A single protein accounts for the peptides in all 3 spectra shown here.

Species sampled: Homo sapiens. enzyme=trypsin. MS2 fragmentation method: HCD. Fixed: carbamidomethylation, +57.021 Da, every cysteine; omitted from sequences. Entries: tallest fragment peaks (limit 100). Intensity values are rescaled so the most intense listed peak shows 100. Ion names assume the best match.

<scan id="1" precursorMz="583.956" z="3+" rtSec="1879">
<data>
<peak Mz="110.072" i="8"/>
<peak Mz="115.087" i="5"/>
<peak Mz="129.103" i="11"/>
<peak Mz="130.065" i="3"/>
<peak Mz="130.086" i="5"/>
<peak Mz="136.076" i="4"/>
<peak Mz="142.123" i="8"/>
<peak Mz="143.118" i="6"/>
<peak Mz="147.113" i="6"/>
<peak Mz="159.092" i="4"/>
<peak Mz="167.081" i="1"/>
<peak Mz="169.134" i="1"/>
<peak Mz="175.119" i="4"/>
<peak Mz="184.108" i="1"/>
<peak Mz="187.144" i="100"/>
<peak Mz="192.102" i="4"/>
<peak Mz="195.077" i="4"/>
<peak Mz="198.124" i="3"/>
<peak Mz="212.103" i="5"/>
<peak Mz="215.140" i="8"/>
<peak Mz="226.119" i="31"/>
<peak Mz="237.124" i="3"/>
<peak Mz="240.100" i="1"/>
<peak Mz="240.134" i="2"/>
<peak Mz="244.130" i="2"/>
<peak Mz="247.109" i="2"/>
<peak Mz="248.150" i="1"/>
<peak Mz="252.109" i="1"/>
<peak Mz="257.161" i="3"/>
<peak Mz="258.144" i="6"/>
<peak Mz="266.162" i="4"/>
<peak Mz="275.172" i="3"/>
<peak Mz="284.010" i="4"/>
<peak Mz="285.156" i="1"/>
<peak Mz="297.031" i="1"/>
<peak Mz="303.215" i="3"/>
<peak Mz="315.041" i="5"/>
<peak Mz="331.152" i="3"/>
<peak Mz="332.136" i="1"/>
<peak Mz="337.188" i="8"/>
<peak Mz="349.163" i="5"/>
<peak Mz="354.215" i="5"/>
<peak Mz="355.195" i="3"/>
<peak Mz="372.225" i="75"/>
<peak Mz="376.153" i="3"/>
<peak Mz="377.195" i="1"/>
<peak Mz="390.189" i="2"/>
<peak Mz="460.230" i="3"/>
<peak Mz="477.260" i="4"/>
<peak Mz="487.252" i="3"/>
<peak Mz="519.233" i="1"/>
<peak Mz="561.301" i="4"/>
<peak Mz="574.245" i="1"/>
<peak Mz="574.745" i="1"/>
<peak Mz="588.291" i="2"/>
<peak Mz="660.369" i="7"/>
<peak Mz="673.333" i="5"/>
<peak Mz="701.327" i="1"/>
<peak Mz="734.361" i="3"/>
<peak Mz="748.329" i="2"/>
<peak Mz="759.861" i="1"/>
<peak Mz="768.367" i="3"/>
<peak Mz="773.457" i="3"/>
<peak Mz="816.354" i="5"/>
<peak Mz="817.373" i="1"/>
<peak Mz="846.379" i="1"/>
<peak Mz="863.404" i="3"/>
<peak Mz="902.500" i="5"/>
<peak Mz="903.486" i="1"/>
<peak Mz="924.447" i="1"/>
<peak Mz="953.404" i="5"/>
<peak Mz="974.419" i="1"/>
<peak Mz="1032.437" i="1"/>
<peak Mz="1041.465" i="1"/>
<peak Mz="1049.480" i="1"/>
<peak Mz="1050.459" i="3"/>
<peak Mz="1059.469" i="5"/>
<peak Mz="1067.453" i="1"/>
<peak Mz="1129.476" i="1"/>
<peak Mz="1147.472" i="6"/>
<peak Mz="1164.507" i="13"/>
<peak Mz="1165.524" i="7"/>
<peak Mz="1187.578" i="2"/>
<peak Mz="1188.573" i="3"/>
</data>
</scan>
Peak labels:
* 187.144 = a2
* 372.225 = y3
* 226.119 = int(PQ)
* 129.103 = y1-H2O
* 110.072 = H immonium
* 215.140 = b2
* 147.113 = y1
* 258.144 = y2-NH3
* 1059.469 = y8
* 130.086 = y1-NH3
* 212.103 = int(PN)
* 673.333 = y5
* 349.163 = int(PNH)
* 354.215 = y3-H2O
* 477.260 = int(PNHK)
* 266.162 = int(HK)
* 159.092 = W immonium
* 734.361 = int(PNHKEQ)
* 275.172 = y2
* 198.124 = int(PQ-CO)
* 257.161 = y2-H2O
* 487.252 = y4
* 768.367 = y12++
* 355.195 = y3-NH3
* 244.130 = y4++
* 1187.578 = y9
* 1041.465 = y8-H2O
* 252.109 = int(NH)
* 759.861 = y12-NH3++
* 184.108 = int(PN-CO)
Assignment: TIPNHKEQEWDPQK
Est. probability: 99%

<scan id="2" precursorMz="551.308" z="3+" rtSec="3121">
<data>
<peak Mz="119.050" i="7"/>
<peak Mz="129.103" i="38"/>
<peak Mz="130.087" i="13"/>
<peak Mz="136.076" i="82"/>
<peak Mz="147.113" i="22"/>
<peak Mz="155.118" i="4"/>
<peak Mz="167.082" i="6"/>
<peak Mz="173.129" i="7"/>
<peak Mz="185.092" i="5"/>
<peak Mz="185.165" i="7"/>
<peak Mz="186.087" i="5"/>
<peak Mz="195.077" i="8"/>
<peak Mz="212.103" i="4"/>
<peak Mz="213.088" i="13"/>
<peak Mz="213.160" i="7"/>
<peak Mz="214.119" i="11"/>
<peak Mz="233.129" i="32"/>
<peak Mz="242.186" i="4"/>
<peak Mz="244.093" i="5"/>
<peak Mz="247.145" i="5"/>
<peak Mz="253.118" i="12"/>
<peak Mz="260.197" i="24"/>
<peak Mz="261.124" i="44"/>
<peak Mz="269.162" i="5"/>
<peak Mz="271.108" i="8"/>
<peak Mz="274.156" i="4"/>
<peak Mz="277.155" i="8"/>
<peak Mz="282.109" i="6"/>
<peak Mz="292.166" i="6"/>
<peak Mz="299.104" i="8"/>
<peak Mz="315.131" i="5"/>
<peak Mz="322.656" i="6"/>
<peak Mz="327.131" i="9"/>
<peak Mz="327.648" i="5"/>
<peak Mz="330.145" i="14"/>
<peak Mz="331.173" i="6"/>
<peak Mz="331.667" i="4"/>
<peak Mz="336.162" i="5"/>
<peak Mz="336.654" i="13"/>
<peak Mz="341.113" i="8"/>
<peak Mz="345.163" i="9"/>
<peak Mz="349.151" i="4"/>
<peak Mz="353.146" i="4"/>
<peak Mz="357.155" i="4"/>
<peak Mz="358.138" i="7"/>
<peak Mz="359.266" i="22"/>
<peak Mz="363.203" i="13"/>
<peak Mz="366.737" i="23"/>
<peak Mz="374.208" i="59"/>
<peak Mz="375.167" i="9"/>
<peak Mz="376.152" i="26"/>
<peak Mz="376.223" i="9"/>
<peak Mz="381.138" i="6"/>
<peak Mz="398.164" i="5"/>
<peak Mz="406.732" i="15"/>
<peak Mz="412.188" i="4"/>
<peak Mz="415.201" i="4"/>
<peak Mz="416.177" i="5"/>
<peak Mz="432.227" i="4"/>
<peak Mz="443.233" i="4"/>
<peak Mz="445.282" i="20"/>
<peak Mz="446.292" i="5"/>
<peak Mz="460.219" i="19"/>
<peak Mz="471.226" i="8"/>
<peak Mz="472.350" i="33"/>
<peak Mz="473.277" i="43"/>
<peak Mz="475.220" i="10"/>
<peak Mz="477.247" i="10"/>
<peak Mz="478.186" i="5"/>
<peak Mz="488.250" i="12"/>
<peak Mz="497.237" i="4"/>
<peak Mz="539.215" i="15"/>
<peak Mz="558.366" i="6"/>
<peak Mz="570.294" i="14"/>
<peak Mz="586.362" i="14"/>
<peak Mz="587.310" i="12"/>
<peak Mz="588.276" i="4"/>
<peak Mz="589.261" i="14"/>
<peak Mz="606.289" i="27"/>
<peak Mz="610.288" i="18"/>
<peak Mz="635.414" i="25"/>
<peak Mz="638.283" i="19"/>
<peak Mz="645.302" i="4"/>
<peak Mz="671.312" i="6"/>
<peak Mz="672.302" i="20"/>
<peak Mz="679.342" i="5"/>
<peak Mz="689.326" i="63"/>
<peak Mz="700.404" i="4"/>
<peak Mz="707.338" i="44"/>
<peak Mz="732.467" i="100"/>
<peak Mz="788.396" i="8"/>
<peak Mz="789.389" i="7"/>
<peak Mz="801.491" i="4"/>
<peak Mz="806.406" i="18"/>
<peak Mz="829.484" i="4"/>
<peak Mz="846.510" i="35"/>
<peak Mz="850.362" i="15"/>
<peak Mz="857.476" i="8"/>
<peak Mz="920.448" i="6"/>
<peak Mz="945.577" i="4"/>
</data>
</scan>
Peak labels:
* 732.467 = y6
* 136.076 = Y immonium
* 689.326 = b6-H2O
* 374.208 = int(PYL)
* 707.338 = b6
* 261.124 = int(PY)
* 473.277 = int(PYLV)
* 129.103 = y1-H2O
* 846.510 = y7
* 472.350 = y4
* 233.129 = int(PY-CO)
* 606.289 = b5
* 635.414 = y5
* 260.197 = y2
* 366.737 = y6++
* 359.266 = y3
* 147.113 = y1
* 460.219 = b4-NH3
* 806.406 = b7
* 589.261 = b5-NH3
* 586.362 = int(PYLVI)
* 363.203 = b3
* 130.087 = y1-NH3
* 488.250 = int(NPYL)
* 214.119 = int(VN)
* 477.247 = b4
* 345.163 = b6-H2O++
* 375.167 = int(NPY)
* 376.223 = int(YLV)
* 277.155 = int(YL)
* 788.396 = b7-H2O
* 213.160 = int(LV)
* 185.165 = int(LV-CO)
* 920.448 = b8
* 292.166 = b2
* 315.131 = int(ANE)
* 679.342 = a6
* 244.093 = int(NE)
* 186.087 = int(AN)
* 416.177 = int(ANET)
* 349.151 = int(YAN)
* 588.276 = b5-H2O
* 212.103 = int(NP)
* 945.577 = y8
* 242.186 = y2-H2O
* 829.484 = y7-NH3
* 274.156 = b2-H2O
Assignment: KYANETVNPYLVIK
Est. probability: 99%

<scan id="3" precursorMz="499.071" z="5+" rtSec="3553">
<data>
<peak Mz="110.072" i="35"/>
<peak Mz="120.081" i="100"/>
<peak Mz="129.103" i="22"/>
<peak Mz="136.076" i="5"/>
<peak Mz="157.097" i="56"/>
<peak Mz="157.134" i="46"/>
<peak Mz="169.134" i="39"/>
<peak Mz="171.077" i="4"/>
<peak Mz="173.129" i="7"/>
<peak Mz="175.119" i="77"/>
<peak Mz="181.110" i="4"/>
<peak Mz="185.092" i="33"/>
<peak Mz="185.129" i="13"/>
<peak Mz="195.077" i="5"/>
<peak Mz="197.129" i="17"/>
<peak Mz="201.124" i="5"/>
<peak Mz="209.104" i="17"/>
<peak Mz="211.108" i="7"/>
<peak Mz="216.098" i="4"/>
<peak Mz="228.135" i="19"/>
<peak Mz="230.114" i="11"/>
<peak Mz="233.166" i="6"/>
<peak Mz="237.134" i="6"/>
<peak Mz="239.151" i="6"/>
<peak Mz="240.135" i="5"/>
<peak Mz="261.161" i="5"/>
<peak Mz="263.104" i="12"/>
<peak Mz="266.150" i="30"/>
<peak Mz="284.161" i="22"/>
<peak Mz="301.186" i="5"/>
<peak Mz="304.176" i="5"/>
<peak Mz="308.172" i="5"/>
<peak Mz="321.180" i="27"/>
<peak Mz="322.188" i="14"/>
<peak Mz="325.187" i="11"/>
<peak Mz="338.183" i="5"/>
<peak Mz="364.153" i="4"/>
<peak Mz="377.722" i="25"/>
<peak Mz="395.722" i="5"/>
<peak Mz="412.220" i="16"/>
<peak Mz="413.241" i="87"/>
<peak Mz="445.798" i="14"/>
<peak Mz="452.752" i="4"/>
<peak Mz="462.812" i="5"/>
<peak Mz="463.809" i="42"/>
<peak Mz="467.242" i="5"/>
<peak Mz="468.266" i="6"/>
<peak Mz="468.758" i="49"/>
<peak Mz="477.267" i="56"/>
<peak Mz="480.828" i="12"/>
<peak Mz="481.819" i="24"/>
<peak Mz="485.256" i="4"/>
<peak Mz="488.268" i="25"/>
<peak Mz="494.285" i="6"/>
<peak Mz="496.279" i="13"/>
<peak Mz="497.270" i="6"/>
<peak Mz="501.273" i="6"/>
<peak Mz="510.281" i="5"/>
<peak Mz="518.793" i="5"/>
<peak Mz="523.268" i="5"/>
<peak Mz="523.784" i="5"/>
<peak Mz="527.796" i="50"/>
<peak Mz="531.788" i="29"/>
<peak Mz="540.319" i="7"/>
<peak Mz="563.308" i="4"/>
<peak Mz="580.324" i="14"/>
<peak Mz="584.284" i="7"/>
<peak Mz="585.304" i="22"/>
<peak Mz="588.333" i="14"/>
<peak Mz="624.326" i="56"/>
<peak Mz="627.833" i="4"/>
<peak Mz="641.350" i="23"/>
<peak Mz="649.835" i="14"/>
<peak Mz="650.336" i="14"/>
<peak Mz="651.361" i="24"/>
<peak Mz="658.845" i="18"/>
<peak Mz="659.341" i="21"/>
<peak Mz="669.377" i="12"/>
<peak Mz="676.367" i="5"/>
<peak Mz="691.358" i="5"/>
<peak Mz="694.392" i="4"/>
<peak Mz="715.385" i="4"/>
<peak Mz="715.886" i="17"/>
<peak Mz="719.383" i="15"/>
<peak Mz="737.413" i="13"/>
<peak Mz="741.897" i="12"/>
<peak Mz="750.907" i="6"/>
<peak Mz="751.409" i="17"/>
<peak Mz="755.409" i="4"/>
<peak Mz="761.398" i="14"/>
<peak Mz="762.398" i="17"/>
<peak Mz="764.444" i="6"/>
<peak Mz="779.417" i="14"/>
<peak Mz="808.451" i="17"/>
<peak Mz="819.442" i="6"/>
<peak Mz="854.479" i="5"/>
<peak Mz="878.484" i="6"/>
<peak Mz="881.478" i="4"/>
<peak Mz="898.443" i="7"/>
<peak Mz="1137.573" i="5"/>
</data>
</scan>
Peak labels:
* 120.081 = F immonium
* 413.241 = y6++
* 175.119 = y1
* 477.267 = y7++
* 157.097 = a2
* 624.326 = y4-NH3
* 527.796 = y8++
* 468.758 = y7-NH3++
* 157.134 = int(AI-CO)
* 169.134 = int(PV-CO)
* 110.072 = H immonium
* 185.092 = b2
* 266.150 = b3-H2O
* 531.788 = b10++
* 321.180 = y4++
* 377.722 = y5++
* 641.350 = y4
* 585.304 = y9++
* 284.161 = b3
* 659.341 = y10++ isotope
* 228.135 = int(VQ)
* 658.845 = y10++
* 197.129 = int(PV)
* 209.104 = int(HA)
* 808.451 = y6-NH3
* 412.220 = b4
* 719.383 = b13++
* 650.336 = y10-NH3++
* 588.333 = b11++
* 761.398 = b14-NH3++
* 649.835 = y10-H2O++
* 580.324 = int(IFYR)
* 322.188 = int(HAI)
* 496.279 = b9++
* 737.413 = y5-NH3
* 185.129 = int(AI)
* 741.897 = y12-H2O++
* 263.104 = int(FD)
* 230.114 = int(TQ)
* 325.187 = int(PVQ)
* 173.129 = int(TV-CO)
* 540.319 = b5
* 237.134 = int(VH)
* 494.285 = y3
* 750.907 = y12++
* 819.442 = y13++
* 233.166 = int(IF-CO)
* 523.268 = b10-NH3++
* 467.242 = int(FYR)
* 338.183 = int(TVH)
* 261.161 = int(IF)
* 136.076 = Y immonium
* 201.124 = int(TV)
* 518.793 = y8-H2O++
* 308.172 = int(VHA)
* 854.479 = b8
* 216.098 = int(NT)
* 364.153 = int(FDT)
* 715.385 = y11++
* 181.110 = int(HA-CO)
* 755.409 = b7
Assignment: SPVQKNTVHAIFDTQAIFYRR
Est. probability: 99%

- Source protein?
  Calpain-6 (CAPN6, Q9Y6Q1).

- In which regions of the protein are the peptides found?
  TIPNHKEQEWDPQK (100-113), KYANETVNPYLVIK (531-544), SPVQKNTVHAIFDTQAIFYRR (552-572).

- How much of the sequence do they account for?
  Coverage = 49/641 residues = 8%.